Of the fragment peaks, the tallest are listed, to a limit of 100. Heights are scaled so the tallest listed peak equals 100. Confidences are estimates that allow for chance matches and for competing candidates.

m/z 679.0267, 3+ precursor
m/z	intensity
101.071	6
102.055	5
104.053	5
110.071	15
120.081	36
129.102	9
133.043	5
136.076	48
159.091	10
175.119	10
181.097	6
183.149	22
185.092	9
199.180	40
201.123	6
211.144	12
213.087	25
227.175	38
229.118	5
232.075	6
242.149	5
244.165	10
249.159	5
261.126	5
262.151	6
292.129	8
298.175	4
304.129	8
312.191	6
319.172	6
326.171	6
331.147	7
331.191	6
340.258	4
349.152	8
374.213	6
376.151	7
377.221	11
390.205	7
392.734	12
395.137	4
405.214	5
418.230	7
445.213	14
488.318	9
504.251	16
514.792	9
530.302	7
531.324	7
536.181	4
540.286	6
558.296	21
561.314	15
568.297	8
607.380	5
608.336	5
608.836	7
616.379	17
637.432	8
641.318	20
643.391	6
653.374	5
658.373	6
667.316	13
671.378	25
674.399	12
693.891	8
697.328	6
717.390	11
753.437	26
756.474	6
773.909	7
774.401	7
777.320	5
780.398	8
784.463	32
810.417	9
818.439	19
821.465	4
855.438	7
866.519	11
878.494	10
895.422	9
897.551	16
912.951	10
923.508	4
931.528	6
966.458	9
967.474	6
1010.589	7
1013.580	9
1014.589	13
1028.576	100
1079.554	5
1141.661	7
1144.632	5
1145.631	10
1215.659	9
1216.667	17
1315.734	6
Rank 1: LLYFTYLNEGFLSLWR 90%
Formula: C101H143N21O24; Mass error: -1.6 ppm; Explained intensity: 21%; Bond coverage: 6 of 15; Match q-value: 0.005; Protein: Mitochondrial coenzyme A transporter SLC25A42 (Slc25a42, Q8R0Y8); Position in protein: 76-91; Measured neutral mass: 2034.058 Da; Residues whose order the peaks leave open: Y3-E9, S13-W15
Assigned peaks:
175.119,y1
561.314,y4
674.399,y5
821.465,y6
878.494,y7
227.175,b2
199.180,a2
405.214,internal GFLS
102.055,immonium E
120.081,immonium F
136.076,immonium Y
159.091,immonium W

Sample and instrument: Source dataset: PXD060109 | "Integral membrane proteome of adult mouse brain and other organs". Sample organism: Mus musculus. Recorded for this sample: genotype: wild type; material: heart; extract: integral membrane fraction (carbonate-extracted); time: adult. The digest was prepared with trypsin.